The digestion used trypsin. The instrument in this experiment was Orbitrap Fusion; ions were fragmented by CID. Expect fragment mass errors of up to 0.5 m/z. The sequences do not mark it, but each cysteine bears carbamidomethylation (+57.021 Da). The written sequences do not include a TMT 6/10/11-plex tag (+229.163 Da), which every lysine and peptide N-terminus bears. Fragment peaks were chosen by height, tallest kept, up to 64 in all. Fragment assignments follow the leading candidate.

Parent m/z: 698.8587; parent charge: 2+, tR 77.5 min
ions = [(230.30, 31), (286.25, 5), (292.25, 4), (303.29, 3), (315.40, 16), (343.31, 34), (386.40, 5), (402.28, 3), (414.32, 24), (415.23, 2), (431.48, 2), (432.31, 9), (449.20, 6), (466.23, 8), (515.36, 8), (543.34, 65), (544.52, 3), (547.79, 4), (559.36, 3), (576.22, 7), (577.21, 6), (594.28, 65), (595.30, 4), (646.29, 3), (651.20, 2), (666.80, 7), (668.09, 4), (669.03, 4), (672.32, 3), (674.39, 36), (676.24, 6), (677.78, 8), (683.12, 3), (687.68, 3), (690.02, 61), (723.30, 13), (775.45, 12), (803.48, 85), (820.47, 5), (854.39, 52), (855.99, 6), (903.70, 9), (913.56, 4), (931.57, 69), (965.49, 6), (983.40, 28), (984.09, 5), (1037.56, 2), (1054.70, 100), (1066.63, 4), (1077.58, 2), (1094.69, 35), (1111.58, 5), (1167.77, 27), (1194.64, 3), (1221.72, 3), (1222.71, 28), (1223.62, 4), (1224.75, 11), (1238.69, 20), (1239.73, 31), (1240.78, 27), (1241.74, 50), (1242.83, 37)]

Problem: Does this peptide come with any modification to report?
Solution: Nope.

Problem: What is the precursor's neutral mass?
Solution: With 1.00728 as the proton mass, (m/z − 1.00728) × 2 = 1395.703 Da.

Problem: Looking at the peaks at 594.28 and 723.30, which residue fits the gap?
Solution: The step is 129.02; glutamate (E) has residue mass 129.04 and matches it.

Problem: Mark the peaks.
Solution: 286.25 y2-NH3 | 303.29 y2 | 315.40 a1 | 343.31 b1 | 386.40 a2 | 414.32 b2 | 415.23 b2 M+1 | 449.20 y3-NH3 | 466.23 y3 | 515.36 a3 | 543.34 b3 | 544.52 b3 M+1 | 594.28 y4 | 595.30 y4 M+1 | 674.39 b4 | 690.02 precursor-H2O 2+ | 723.30 y5 | 775.45 a5 | 803.48 b5 | 854.39 y6 | 913.56 b6-H2O | 931.57 b6 | 965.49 y7-H2O | 983.40 y7 | 1037.56 y8-NH3 | 1066.63 a7 | 1077.58 b7-NH3 | 1094.69 b7 | 1194.64 a8 | 1222.71 b8 | 1223.62 b8 M+1

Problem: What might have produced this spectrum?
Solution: LAEMEQYQR (confident, 99%)

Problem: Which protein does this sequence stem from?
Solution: Carbamate kinase (PAPYR_6208, A0ABQ8UFR7), residues 262 to 270.

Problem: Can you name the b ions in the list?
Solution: b1, b2, b3, b4, b5, b6, b7 and b8.